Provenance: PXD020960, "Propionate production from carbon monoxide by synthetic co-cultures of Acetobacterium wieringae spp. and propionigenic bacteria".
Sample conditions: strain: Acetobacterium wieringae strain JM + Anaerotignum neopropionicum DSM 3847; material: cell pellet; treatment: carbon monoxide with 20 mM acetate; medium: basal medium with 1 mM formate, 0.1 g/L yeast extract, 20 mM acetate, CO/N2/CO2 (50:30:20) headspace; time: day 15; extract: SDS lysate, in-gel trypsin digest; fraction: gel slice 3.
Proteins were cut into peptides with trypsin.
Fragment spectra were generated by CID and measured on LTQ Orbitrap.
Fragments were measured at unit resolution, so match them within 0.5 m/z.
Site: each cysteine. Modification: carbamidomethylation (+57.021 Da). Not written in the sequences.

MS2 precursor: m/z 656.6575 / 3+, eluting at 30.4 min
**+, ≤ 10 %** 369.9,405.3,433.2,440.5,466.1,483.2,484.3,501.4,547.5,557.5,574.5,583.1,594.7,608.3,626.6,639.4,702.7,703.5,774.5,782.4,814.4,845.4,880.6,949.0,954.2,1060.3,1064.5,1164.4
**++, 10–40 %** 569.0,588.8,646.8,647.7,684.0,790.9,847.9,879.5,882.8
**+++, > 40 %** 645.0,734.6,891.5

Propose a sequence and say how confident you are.
ADSNLTDDYKANLEASIK (99%)

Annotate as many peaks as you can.
y7 = 774.5, y8 = 845.4, y10(2+) = 569.0, y11(2+) = 626.6, y12(2+) = 684.0, y13(2+) = 734.6, y14(2+) = 790.9, y15(2+) = 847.9, y16(2+) = 891.5, y17(2+) = 949.0, b5-H2O = 483.2, b8-H2O = 814.4, b11-H2O(2+) or y16-H2O(3+) = 588.8, y16-H2O(2+) or y16-NH3(2+) = 882.8

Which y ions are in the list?
y7, y8, y10, y11, y12, y13, y14, y15, y16 and y17.

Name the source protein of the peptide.
adenosylhomocysteine nucleosidase (FXB42_12430, A0A5D0WLG1, Acetobacterium wieringae), residues 198 to 215; number of other genes with the same peptide: 2.